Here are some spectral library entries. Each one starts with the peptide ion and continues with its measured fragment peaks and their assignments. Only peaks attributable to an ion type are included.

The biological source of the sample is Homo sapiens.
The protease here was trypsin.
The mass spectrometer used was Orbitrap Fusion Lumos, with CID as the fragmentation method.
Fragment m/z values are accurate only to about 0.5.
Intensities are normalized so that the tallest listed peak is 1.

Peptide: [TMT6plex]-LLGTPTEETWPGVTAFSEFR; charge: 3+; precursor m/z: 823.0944
538.14[0.057] [y4]
555.89[0.582] [y10 2+]
614.47[0.081] [b4]
648.93[0.113] [y11 2+]
670.48[1.000] [b10-H2O 2+]
679.43[0.088] [b10 2+]
685.28[0.151] [y5]
686.26[0.058] [y5 isotope]
805.77[0.359] [b13 2+]
812.38[0.086] [b6]
883.19[0.098] [b15-H2O 2+]
965.42[0.075] [b16 2+]
1013.45[0.054] [y9]
1110.50[0.930] [y10]
1111.55[0.498] [y10 isotope]
1153.67[0.198] [b9-H2O]
1154.73[0.103] [b9-H2O isotope]
1171.59[0.168] [b9]
1172.66[0.111] [b9 isotope]
1296.53[0.059] [y11]
1357.72[0.181] [b10]
1358.73[0.182] [b10 isotope]
Match probability: 99%

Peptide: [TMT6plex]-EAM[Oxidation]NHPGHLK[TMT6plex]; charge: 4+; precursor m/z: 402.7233
245.23[0.123] [y2 2+]
373.95[0.286] [b8 3+]
376.28[0.585] [y1]
377.38[0.087] [y1 isotope]
390.84[0.541] [y5 2+]
414.83[0.088] [b5 2+]
417.64[0.280] [y9 3+]
430.31[0.046] [b2]
489.40[0.184] [y2]
490.56[0.041] [y2 isotope]
491.82[0.060] [b7 2+]
516.49[0.047] [y7 2+]
560.44[1.000] [b8 2+]
577.27[0.034] [b3]
691.34[0.046] [b4]
692.34[0.020] [b4 isotope]
Match probability: 99%